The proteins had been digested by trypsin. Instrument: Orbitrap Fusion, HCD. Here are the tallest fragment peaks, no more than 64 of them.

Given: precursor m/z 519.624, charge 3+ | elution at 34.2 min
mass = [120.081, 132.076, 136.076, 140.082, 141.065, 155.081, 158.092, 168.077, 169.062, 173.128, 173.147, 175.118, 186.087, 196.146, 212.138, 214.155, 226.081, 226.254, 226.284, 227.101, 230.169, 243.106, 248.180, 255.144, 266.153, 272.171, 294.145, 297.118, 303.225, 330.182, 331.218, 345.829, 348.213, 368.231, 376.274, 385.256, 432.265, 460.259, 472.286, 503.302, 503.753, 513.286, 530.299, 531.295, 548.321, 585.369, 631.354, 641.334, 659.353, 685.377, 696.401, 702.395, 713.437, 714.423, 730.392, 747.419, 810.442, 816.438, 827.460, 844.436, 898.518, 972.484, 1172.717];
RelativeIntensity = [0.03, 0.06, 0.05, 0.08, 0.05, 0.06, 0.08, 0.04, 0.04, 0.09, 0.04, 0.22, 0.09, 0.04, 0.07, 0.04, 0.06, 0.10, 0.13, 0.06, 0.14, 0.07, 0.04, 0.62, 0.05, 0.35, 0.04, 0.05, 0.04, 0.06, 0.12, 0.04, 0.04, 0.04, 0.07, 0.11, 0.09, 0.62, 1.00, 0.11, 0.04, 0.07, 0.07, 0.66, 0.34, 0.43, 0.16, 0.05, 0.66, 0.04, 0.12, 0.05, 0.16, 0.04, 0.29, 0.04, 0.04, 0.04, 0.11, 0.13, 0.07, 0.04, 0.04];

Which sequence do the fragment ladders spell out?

Precursor record: m/z 519.624 | charge 3+ | neutral mass 1555.850 Da.

y series read C-terminus first; origin at water plus a proton (19.018):
y1 175.118: +156.100 = R
y2 272.171: +97.053 = P
y3 385.256: +113.085 = L/I
y4 472.286: +87.030 = S
y5 585.369: +113.083 = L/I
Interval from the last y ion to the full peptide (MH+): 971.49 = a gap (residues unknown)

With a proton (1.007) as the starting point, the b ladder from the N-terminus reads:
b1 331.218: +330.211 = T with the terminal +229.16
b2 460.259: +129.041 = E
b3 531.295: +71.036 = A
b4 659.353: +128.058 = Q
b5 730.392: +71.039 = A
b6 844.436: +114.044 = N
b7 972.484: +128.048 = Q

Answer: the peptide is (+229.16)-TEAQANQISLPR, with calculated mass 1555.852 Da. Telling L from I takes more than these masses.

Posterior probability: 99%
Peak labels:
ion	m/z
y(1) +R	175.118
y(2) +P	272.171
y(3) +L	385.256
y(4) +S	472.286
y(5) +I	585.369
b(1) +(+229.16)-T	331.218
b(2) +E	460.259
b(3) +A	531.295
b(4) +Q	659.353
b(5) +A	730.392
b(6) +N	844.436
b(7) +Q	972.484
y(1)-NH3	158.092
y(2)-NH3	255.144
y(3)-NH3	368.231
y(6)-NH3	696.401
y(6)-H2O²⁺	348.213
y(7)-NH3	810.442
b(3)-H2O	513.286
a(1)	303.225
a(2)	432.265
a(3)	503.302
a(4)	631.354
a(5)	702.395
a(6)	816.438
AN internal	186.087
NQ internal	243.106
cleaved tag	230.169